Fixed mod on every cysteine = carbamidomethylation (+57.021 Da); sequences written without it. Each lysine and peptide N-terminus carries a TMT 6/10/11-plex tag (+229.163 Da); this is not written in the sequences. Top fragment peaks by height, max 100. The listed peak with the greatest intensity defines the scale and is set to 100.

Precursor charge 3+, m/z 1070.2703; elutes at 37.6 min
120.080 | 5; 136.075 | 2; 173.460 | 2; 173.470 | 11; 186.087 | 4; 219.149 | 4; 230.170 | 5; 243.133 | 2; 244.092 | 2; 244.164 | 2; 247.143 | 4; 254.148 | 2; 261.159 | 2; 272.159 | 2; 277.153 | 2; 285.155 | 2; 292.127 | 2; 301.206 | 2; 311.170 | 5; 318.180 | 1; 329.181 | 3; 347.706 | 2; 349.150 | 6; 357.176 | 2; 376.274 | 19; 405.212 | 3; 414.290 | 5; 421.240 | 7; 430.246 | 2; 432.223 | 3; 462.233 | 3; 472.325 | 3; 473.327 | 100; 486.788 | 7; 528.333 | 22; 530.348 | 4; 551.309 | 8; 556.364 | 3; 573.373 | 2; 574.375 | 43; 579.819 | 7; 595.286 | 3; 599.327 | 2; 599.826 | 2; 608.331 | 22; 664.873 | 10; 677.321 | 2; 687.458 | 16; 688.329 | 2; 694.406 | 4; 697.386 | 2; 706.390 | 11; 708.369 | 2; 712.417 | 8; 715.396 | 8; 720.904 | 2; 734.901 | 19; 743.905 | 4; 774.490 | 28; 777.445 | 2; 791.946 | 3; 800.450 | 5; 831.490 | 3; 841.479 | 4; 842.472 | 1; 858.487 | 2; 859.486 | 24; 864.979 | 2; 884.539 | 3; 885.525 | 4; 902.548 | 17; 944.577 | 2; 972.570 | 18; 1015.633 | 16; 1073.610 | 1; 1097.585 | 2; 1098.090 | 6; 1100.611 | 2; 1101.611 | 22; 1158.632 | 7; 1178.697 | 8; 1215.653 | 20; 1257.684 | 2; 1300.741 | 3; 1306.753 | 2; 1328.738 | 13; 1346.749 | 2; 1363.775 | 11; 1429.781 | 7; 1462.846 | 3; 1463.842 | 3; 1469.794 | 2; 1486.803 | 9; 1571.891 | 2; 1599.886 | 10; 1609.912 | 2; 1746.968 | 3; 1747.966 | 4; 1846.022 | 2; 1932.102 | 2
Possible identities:
1) ALNPSFLEGGLTGIFVGQYLQSITPK - high
Modified residues: only the fixed ones; Chemical formula: C144[13C]8H240N32[15N]2O41; Calculated monoisotopic mass: 3207.7949 Da; Error: -1.8 ppm; Bonds covered: 24 of 25; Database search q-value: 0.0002; Protein match: Translocase of outer membrane 40 kDa subunit (CTHT_0028620, G0S7S2); Organism: Chaetomium thermophilum; Measured neutral mass: 3207.789 Da; Residues whose order the peaks leave open: P4-S5
Matched peaks: 120.080 is Imm-F | 136.075 is Imm-Y | 186.087 is int GQ | 219.149 is int FV-CO | 230.170 is tag ion | 243.133 is int LE | 244.092 is int EGG | 247.143 is int FV | 254.148 is int GLT-H2O | 261.159 is int FL | 272.159 is int GLT | 277.153 is int YL | 285.155 is int VGQ | 292.127 is int QY | 301.206 is b1+ | 311.170 is int LQS-H2O | 318.180 is int GIF | 329.181 is int LQS | 349.150 is int GQY | 357.176 is int LEGG | 376.274 is y1+ | 405.212 is int QYL | 414.290 is b2+ | 432.223 is int FVGQ | 462.233 is int GQYL | 473.327 is y2+ | 528.333 is b3+ | 556.364 is y3-H2O+ | 574.375 is y3+ | 687.458 is y4+ | 694.406 is b5-H2O+ | 712.417 is b5+ | 774.490 is y5+ | 831.490 is a6+ | 841.479 is b6-H2O+ | 859.486 is b6+ | 884.539 is y6-H2O+ | 885.525 is y6-NH3+ | 902.548 is y6+ | 944.577 is a7+ | 972.570 is b7+ | 1015.633 is y7+ | 1073.610 is a8+ | 1101.611 is b8+ | 1158.632 is b9+ | 1178.697 is y8+ | 1215.653 is b10+ | 1300.741 is a11+ | 1306.753 is y9+ | 1328.738 is b11+ | 1346.749 is y10-NH3+ | 1363.775 is y10+ | 1429.781 is b12+ | 1462.846 is y11+ | 1463.842 is y11+ 13C | 1486.803 is b13+ | 1571.891 is a14+ | 1599.886 is b14+ | 1609.912 is y12+ | 1746.968 is b15+ | 1747.966 is b15+ 13C | 1846.022 is b16+

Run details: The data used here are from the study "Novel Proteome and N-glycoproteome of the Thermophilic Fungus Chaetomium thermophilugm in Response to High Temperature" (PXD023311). The biological material was derived from Thermochaetoides thermophila. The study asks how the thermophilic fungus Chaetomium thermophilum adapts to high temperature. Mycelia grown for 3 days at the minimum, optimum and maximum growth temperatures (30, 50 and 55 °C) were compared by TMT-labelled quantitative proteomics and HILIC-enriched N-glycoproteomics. Sample conditions: strain: CGMCC 3.17990; material: mycelium; medium: CCM medium; time: 3 days growth; temperature: 30, 50 and 55 °C mixed in one TMT set; fraction: 15. The protease used was trypsin. Fragmentation: HCD; instrument: Q Exactive Plus.